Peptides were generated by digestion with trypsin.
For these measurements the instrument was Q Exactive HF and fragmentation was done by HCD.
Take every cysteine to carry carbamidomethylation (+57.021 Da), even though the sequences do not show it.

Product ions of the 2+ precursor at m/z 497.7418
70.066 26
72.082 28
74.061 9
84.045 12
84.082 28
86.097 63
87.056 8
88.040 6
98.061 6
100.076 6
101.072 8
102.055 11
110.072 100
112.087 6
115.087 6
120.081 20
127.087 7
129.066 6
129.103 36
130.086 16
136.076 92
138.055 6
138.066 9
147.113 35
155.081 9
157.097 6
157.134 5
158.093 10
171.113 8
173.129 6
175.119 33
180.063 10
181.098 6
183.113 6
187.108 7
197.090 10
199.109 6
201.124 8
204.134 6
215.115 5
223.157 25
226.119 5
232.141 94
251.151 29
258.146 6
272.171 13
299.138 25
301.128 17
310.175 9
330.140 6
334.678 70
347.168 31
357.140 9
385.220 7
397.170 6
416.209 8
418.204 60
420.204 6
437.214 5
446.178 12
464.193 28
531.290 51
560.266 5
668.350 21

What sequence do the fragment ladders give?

At charge 2+, a precursor m/z of 497.7418 gives a neutral mass of 993.469 Da.

y ions read from the C-terminal end; the starting point is water plus a proton (19.018):
y1 175.119: +156.101 = R
y2 232.141: +57.022 = G
y3 347.168: +115.027 = tentatively D
y4 418.204: +71.036 = A
y5 531.290: +113.086 = L/I
y6 668.350: +137.060 = H
From the last y ion to the whole peptide (MH+): 326.13 = tentatively Y + Y

Putting the steps together: [326.13]HLA[115.027]GR. This is not a full sequence. L stands for leucine or isoleucine, which have the same mass.

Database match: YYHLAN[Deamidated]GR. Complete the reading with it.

- YY: calculated 326.127, observed 326.13
- N[Deamidated]: calculated 115.027, observed 115.027
Total: 993.467 Da calculated, 993.469 Da from the precursor.

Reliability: 0.99
Interpreted peaks: 175.119 y1 +R; 232.141 y2 +G; 347.168 y3 +N[Deamidated]; 418.204 y4 +A; 531.290 y5 +L; 668.350 y6 +H; 334.678 y6 2+; 416.209 y7 2+ +Y; 464.193 b3 +YYH; 158.093 y1-NH3; 215.115 y2-NH3; 330.140 y3-NH3; 446.178 b3-H2O; 299.138 a2; 223.157 HL-CO internal; 251.151 HL internal; 301.128 YH internal; 437.214 HLAN[Deamidated] internal; 86.097 immonium L/I; 110.072 immonium H; 112.087 immonium R-NH3; 136.076 immonium Y